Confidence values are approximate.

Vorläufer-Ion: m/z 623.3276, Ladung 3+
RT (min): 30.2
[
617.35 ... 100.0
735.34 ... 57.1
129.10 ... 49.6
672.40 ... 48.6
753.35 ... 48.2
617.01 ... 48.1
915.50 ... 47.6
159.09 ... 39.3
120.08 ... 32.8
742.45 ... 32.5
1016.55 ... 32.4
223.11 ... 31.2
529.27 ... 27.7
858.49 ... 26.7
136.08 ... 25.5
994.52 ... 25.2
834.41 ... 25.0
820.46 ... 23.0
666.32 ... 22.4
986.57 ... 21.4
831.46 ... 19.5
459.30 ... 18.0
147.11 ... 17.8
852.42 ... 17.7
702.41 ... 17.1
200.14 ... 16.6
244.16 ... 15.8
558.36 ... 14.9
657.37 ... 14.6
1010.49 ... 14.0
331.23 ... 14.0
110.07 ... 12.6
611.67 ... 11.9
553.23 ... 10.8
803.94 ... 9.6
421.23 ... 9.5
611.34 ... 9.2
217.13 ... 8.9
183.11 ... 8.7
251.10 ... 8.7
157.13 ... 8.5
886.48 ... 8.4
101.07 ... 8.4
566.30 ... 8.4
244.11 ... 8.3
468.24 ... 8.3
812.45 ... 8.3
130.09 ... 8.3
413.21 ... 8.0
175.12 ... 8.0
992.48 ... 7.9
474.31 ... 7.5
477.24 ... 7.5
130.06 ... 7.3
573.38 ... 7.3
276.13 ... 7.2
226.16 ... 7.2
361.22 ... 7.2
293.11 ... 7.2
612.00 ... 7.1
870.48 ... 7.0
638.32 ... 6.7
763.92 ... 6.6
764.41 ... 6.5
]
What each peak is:
| m/z | ion |
|---|---|
| 735.34 | b8-H2O+ |
| 129.10 | y1-H2O+ |
| 672.40 | y6+ |
| 753.35 | b8+ |
| 915.50 | y8+ |
| 159.09 | imm(W) |
| 1016.55 | y9+ |
| 858.49 | y7+ |
| 834.41 | b9-H2O+ |
| 666.32 | b7+ |
| 459.30 | y4+ |
| 147.11 | y1+ |
| 852.42 | b9+ |
| 558.36 | y5+ |
| 1010.49 | b11+ |
| 331.23 | y3+ |
| 110.07 | imm(H) |
| 553.23 | b6+ |
| 421.23 | y7-NH3++ |
| 101.07 | a2+ |
| 244.11 | internal GW |
| 468.24 | b10-H2O++ |
| 130.09 | y1-NH3+ |
| 413.21 | internal NVQA |
| 992.48 | b11-H2O+ |
| 477.24 | b10++ |
Best hit: AGAHTDLSVTGWNVQALK (99%)
Mods: none
Mass error: +1.2 ppm
Explained intensity: 48%
Backbone bonds with an ion: 11 of 17
From protein: Terpene cyclase/mutase family protein (Amuc_1124, B2UR65)
Protein positions: 305-322
Observed mass: 1866.961 Da

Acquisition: Sample organism: Akkermansia muciniphila ATCC BAA-835. Sample conditions: strain: MucT (ATCC BAA-835); material: cells; medium: basal medium; treatment: vehicle control; time: 21 h. Proteolysis was carried out with trypsin. Measured on Orbitrap Exploris 480 (HCD).